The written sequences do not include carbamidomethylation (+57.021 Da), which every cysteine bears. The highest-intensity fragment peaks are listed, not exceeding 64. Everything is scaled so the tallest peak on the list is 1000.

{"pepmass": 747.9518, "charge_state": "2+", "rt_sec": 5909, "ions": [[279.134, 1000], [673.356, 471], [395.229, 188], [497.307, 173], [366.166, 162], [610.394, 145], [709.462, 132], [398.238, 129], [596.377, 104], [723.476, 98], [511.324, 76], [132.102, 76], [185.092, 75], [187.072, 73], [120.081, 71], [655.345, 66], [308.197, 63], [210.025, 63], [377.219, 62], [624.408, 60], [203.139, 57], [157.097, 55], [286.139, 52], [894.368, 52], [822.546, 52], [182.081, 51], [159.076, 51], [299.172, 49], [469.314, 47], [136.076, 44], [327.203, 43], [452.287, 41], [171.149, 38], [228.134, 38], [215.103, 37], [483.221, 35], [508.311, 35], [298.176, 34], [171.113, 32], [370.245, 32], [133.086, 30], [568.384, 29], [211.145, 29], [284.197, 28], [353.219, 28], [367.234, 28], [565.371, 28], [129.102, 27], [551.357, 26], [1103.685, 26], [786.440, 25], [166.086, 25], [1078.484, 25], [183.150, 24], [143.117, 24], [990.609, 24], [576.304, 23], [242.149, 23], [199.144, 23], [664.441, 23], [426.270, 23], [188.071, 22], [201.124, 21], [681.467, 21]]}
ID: VVGGLAVILPPLSPY
Chance of being right: 99%
Elemental formula: C73H119N15O18
Explained intensity: 68%
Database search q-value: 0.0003
From protein: NADH dehydrogenase [ubiquinone] 1 alpha subcomplex subunit 3 (NDUFA3, O95167)
Position in protein: 24-38
Protein's organism: Homo sapiens
Precursor neutral mass: 1493.889 Da
Residues the ladder does not order: G3-L5, P11-L12
Fragment assignments: 182.081 = y1, 279.134 = y2, 366.166 = y3, 576.304 = y5, 673.356 = y6, 786.440 = y7, 199.144 = b2, 426.270 = b5, 497.307 = b6, 596.377 = b7, 709.462 = b8, 822.546 = b9, 655.345 = y6-H2O, 171.149 = a2, 469.314 = a6, 568.384 = a7, 681.467 = a8, 129.102 = int. VG-CO, 143.117 = int. GL-CO, 157.097 = int. VG, 171.113 = int. GL, 183.150 = int. LP-CO, 185.092 = int. SP, 201.124 = int. LS, 211.145 = int. LP, 228.134 = int. GGL, 242.149 = int. GLA, 284.197 = int. LAV, 298.176 = int. PLS, 299.172 = int. GGLA, 308.197 = int. LPP, 327.203 = int. VGGL, 395.229 = int. PPLS, 136.076 = immonium Y

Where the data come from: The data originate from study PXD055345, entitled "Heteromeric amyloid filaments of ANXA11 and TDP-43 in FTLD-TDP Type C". organism=Homo sapiens. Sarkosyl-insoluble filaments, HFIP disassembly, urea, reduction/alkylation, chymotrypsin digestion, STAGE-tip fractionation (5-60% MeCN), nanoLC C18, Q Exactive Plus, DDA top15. Sample details: material: prefrontal cortex, sarkosyl-insoluble filament extract; clinical group: FTLD-TDP type C; extract: sarkosyl-insoluble, chymotrypsin digest; fraction: 3. Protease for the digest: chymotrypsin. Fragmentation was carried out by HCD, with Q Exactive Plus as the instrument.